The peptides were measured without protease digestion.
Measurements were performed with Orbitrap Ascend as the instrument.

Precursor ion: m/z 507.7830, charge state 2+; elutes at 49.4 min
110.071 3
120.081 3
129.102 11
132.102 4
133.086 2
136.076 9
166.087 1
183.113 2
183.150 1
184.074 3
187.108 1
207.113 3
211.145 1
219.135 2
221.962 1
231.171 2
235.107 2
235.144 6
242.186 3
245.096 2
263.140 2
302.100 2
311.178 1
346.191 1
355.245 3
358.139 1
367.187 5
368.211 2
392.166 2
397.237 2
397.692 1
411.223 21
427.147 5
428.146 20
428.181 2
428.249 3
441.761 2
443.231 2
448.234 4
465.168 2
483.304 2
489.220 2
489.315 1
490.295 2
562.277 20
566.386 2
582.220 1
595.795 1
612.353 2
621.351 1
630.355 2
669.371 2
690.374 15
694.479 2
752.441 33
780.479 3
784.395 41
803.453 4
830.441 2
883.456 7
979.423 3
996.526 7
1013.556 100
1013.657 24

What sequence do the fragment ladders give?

The precursor ion at m/z 507.7830 carries charge 2+, so its neutral mass is 1013.551 Da.

y-ion ladder, read starting at the C-terminus, from H2O plus a proton (19.018):
y1 132.102: +113.084 = L/I
y2 231.171: +99.069 = V
y3 346.191: +115.020 = D
Intact peptide (MH+) less the final y ion: 668.37 = a gap (residues unknown)

b ions, from the N-terminus, starting at a proton (1.007):
b ion 355.245: +354.238 = a gap (residues unknown)
b ion 483.304: +128.059 = Q
b ion 612.353: +129.049 = E
b ion 669.371: +57.018 = G
b ion 784.395: +115.024 = D
b ion 883.456: +99.061 = V
Subtract the last b ion from the whole peptide (MH+, less water): 113.09 = L/I

These singly charged ions give only part of the sequence: <354.238>QEGDVL. L is written for L/I.

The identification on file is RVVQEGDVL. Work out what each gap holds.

354.238 = RVV (calculated 354.238)
Whole peptide: calculated 1013.551 Da, measured 1013.551.

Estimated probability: 99%
Assignments:
ion	m/z
y1	132.102
y2	231.171
y3	346.191
b3	355.245
b4	483.304
b5	612.353
b6	669.371
b7	784.395
b8	883.456